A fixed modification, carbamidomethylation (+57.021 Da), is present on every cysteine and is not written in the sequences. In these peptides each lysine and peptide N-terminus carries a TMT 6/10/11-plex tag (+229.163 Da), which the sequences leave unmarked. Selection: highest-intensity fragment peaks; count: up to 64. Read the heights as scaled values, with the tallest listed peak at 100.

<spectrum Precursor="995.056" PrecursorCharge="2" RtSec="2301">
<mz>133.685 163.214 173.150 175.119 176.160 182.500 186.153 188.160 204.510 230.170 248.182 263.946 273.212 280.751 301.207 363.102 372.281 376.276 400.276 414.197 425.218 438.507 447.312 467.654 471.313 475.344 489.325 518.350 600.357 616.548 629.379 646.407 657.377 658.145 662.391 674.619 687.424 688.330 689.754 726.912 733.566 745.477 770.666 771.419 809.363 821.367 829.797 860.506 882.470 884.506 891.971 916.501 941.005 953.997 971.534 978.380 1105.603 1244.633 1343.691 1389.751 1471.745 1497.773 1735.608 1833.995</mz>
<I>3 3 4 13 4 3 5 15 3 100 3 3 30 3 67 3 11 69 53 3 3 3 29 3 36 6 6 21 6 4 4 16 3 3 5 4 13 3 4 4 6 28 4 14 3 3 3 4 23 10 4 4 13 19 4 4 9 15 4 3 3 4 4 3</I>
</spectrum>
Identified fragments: 376.276 (y1+); 447.312 (y2+); 518.350 (y3+); 646.407 (y4+); 745.477 (y5+); 860.506 (y6+); 1105.603 (y9+); 1389.751 (y12+); 301.207 (b1+); 400.276 (b2+); 471.313 (b3+); 600.357 (b4+); 657.377 (b5+); 771.419 (b6+); 884.506 (b7+); 971.534 (b8+); 1244.633 (b11+); 1343.691 (b12+); 629.379 (y4-NH3+); 273.212 (a1+); 372.281 (a2+); 414.197 (internal Q[+0.9840]GNL); 230.170 (intact tag)
Peptide: AVAQ[+0.9840]GNLSSADVQAAK 99%
Modifications: deamidation on Q4 | Elemental formula: C79[13C]8H147N21[15N]2O29 | Calculated monoisotopic mass: 1988.0944 Da | Matched intensity: 71% | Cleavages seen: 14 of 15 | Protein match: Cytochrome b-c1 complex subunit 2, mitochondrial (Uqcrc2, Q9DB77) | Protein positions: 360-375 | Neutral mass: 1988.097 Da

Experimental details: Derived from Mus musculus. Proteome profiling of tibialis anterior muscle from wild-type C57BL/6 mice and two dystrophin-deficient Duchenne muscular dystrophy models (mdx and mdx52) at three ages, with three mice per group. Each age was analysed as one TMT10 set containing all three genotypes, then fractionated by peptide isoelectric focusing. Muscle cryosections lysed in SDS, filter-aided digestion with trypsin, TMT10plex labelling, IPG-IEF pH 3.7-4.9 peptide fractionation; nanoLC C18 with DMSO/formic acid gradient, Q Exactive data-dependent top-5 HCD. The sample: strain: C57BL/6 background; material: tibialis anterior muscle; health: mixed: healthy and Duchenne muscular dystrophy models; multiplexed genotypes: wild type, mdx, mdx52 (3 mice each); fraction: IEF fraction 13. Proteins were digested with trypsin. The spectra come from Q Exactive, and fragmentation was by HCD.